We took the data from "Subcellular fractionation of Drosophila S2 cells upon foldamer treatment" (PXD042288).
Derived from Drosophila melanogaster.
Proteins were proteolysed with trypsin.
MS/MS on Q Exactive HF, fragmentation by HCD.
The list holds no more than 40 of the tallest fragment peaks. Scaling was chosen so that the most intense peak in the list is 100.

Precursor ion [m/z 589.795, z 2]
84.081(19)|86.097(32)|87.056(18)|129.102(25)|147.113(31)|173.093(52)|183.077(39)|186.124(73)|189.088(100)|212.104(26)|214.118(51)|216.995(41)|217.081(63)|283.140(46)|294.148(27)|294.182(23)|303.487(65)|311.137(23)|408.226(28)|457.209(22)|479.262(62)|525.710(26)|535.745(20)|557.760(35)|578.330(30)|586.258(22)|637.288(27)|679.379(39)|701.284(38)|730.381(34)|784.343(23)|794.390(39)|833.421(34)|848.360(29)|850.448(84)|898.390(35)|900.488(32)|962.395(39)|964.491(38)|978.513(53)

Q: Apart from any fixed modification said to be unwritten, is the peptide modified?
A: The answer is no.

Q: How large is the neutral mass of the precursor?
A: Mass (neutral) 1177.575 Da, computed as (m/z − 1.00728) × 2.

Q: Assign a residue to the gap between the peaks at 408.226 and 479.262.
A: The residue mass of alanine (A) is 71.037, which matches the gap of 71.036.

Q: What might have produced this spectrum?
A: EAGAGNTVANFK (confidence 0.99)

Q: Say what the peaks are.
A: y8 = 850.45 | y4 = 479.26 | y10 = 978.51 | a2 = 173.09 | y6 = 679.38 | b2-H2O = 183.08 | y8-NH3 = 833.42 | y1 = 147.11 | y5 = 578.33 | y3 = 408.23 | y1-H2O = 129.10 | b4-H2O = 311.14 | y2 = 294.18 | immonium K-NH3 = 84.08 | immonium N = 87.06

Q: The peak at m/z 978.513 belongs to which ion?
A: m/z 978.513 is identified as y10, representing the last 10 residues (GAGNTVANFK), charge 1+.

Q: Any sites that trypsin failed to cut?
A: Missed sites: 0.

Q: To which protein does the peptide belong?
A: LD43819p (Dmel\CG1416, Q9V9Q4), residues 174 to 185.

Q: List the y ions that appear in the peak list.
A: y1, y2, y3, y4, y5, y6, y8 and y10.